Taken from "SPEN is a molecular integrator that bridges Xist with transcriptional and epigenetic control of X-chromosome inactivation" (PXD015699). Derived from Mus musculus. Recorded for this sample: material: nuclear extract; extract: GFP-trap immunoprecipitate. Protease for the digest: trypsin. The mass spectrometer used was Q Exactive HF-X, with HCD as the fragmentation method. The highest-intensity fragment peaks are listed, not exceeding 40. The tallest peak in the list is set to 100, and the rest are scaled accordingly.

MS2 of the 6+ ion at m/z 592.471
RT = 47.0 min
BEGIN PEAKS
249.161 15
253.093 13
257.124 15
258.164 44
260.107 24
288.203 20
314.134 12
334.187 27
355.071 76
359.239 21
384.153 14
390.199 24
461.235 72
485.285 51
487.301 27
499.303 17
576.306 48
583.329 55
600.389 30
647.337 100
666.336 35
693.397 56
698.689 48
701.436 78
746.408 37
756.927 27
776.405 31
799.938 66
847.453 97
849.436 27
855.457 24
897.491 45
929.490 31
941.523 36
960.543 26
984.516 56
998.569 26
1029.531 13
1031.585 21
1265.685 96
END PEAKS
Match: WVDHKPASNVQTETVMQPHVPHAITVSVANEK [fairly high]
Modifications: none
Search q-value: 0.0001
Source protein: Kinesin-like protein KIF23 (Kif23, E9Q5G3)
Location: 812-843
Taxon: Mus musculus
Neutral mass: 3548.782 Da
Order taken from the database: W1-K5, P6-E13, T14-V15, P18-V20, P21-H22, S27-V28, N30-K32
Labelled peaks: 253.093 is internal DH, 258.164 is a2, 260.107 is internal MQ, 334.187 is internal PHV, 390.199 is y3, 461.235 is y4, 576.306 is y16+++, 647.337 is y6, 666.336 is b5, 746.408 is y7, 799.938 is y15++, 847.453 is y8, 855.457 is y16-NH3++, 929.490 is y17++, 960.543 is y9, 1029.531 is y19++, 1031.585 is y10, 1265.685 is y12